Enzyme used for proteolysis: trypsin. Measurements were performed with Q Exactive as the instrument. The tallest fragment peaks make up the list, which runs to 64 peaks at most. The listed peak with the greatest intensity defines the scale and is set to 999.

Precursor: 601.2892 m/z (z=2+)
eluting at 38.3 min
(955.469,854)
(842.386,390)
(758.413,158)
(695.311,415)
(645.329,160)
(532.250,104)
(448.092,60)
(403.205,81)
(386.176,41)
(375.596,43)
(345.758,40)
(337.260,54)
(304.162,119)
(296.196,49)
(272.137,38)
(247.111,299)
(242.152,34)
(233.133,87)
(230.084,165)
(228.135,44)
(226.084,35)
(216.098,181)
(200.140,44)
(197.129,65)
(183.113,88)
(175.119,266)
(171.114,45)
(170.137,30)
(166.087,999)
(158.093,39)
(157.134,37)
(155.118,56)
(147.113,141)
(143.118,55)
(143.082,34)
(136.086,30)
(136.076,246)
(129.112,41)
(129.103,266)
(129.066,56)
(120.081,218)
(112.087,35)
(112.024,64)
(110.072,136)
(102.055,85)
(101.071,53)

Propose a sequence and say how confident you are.
VM(ox)LFYENNR (99%)

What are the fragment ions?
- 102.055: Imm-E
- 112.087: Imm-R-NH3
- 120.081: Imm-F
- 129.112: Imm-R
- 136.076: Imm-Y
- 158.093: y1-NH3
- 175.119: y1
- 183.113: b2-CH4SO
- 247.111: b2
- 272.137: y2-NH3
- 296.196: b3-CH4SO
- 386.176: y3-NH3
- 403.205: y3
- 532.250: y4
- 695.311: y5
- 842.386: y6
- 955.469: y7

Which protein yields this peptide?
DUF4912 domain-containing protein (TPE_1104, S5ZTY4, Treponema pedis), residues 126 to 134.

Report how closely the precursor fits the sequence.
The mass error is +3.4 ppm, as the calculated m/z is 601.2871.

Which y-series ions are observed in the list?
y1, y3, y4, y5, y6 and y7.

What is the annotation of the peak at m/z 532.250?
m/z 532.250 is assigned as y4, that is, the last 4 residues (ENNR), charge 1+.